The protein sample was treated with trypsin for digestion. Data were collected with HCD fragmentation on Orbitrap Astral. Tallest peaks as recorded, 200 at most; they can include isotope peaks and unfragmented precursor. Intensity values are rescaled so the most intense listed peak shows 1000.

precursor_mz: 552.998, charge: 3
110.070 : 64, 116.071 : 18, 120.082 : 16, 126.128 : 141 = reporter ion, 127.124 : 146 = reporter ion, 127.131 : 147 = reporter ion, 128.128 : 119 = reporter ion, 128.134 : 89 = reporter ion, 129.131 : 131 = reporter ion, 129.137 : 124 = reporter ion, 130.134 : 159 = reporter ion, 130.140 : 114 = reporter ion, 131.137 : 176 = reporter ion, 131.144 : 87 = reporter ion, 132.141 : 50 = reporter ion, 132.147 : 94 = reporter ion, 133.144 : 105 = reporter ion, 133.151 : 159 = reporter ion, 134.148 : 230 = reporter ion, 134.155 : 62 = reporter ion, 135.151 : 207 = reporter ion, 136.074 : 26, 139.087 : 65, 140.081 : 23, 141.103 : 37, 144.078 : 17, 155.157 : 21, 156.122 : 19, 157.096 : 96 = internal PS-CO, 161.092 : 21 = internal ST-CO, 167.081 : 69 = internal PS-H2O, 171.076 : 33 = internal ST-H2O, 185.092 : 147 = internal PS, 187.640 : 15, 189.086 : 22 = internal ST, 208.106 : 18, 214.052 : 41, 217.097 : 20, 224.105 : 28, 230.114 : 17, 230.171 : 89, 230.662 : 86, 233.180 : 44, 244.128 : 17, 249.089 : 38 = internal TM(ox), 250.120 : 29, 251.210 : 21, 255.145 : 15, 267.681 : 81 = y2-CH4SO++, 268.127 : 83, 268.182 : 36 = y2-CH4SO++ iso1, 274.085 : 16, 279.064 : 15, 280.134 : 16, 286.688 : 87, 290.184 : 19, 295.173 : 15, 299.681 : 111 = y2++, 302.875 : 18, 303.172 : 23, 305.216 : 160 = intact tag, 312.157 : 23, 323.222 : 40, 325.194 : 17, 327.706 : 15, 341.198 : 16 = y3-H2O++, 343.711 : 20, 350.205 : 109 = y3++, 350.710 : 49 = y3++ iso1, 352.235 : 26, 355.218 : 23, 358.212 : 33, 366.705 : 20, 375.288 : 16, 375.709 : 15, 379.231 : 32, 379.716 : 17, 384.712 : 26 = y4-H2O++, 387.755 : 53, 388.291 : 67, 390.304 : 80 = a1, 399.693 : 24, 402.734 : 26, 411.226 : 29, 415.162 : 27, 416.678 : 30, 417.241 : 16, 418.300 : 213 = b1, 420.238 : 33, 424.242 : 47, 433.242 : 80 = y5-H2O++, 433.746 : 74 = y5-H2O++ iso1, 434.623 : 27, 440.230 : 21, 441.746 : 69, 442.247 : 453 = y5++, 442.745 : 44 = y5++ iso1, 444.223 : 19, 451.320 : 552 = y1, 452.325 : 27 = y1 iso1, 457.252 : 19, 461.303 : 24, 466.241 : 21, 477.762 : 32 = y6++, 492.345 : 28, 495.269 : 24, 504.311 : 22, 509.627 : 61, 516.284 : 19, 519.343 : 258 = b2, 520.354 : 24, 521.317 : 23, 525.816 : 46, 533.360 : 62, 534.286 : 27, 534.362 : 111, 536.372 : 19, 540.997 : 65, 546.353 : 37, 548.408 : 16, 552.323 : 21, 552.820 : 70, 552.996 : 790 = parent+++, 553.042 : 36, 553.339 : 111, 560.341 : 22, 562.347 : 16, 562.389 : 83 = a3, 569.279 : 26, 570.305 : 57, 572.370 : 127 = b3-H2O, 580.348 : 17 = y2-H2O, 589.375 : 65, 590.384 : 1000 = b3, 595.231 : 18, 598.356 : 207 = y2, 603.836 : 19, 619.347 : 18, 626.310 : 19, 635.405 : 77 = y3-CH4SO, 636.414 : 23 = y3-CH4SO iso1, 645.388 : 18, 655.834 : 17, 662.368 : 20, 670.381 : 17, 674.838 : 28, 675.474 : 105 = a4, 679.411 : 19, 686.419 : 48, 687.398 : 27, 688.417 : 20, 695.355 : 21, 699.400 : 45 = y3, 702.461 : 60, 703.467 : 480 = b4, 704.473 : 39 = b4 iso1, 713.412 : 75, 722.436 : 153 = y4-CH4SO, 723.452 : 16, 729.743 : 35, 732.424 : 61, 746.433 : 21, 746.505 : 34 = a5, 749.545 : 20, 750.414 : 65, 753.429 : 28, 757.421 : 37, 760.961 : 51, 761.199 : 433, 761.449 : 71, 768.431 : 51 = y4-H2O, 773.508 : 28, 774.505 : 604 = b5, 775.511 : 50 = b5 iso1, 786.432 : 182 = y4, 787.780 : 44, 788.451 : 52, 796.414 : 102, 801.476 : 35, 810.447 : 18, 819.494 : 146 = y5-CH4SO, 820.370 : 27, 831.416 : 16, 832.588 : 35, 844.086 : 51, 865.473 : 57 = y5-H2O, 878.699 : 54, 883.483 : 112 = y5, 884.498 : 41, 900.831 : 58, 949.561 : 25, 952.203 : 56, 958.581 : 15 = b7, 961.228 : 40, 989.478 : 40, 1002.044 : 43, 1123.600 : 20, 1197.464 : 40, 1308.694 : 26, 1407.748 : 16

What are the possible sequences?
(tmtpro)-ITALAPSTM(ox)K(tmtpro) (prob. 99%)

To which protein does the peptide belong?
Actin, cytoplasmic 2 (ACTG1, P63261), residues 317 to 326; the same sequence is also encoded elsewhere (other genes: 5).